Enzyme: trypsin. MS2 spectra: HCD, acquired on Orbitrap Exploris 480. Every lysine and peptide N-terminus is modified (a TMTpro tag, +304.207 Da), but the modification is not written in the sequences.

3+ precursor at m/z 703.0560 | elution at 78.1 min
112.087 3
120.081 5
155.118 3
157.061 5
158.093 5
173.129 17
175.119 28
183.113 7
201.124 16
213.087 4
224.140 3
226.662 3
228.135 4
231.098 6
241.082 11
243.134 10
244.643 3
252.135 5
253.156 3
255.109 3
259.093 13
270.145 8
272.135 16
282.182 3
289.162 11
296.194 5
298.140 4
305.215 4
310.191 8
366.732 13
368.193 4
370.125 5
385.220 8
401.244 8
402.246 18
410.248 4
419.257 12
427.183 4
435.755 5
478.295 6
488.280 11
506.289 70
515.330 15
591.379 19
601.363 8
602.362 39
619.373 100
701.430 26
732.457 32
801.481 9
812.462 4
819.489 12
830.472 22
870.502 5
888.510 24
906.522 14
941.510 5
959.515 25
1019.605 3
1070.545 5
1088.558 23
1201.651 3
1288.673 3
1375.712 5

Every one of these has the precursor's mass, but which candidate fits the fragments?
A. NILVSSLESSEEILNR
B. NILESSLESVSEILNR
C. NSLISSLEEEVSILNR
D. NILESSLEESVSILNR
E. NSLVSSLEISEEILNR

NSLISSLEEEVSILNR, listed as C. Ion matches (b and y): 5 for A, 6 for B, 19 for C, 7 for D and 7 for E.

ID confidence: 99%
Peak annotations:
mz,ion
112.087,imm(R-NH3)
158.093,y1-NH3
173.129,internal SL-CO
175.119,y1
183.113,internal SL-H2O
201.124,internal SL
228.135,internal LN
231.098,internal EE-CO
241.082,internal EE-H2O
243.134,internal LE
259.093,internal EE
272.135,y2-NH3
289.162,y2
305.215,tag ion
385.220,y3-NH3
402.246,y3
419.257,b1
478.295,a2
488.280,b2-H2O
506.289,b2
515.330,y4
591.379,a3
601.363,b3-H2O
602.362,y5
619.373,b3
701.430,y6
732.457,b4
801.481,b5-H2O
812.462,y7-H2O
819.489,b5
830.472,y7
888.510,b6-H2O
906.522,b6
941.510,y8-H2O
959.515,y8
1019.605,b7
1070.545,y9-H2O
1088.558,y9
1201.651,y10
1288.673,y11
1375.712,y12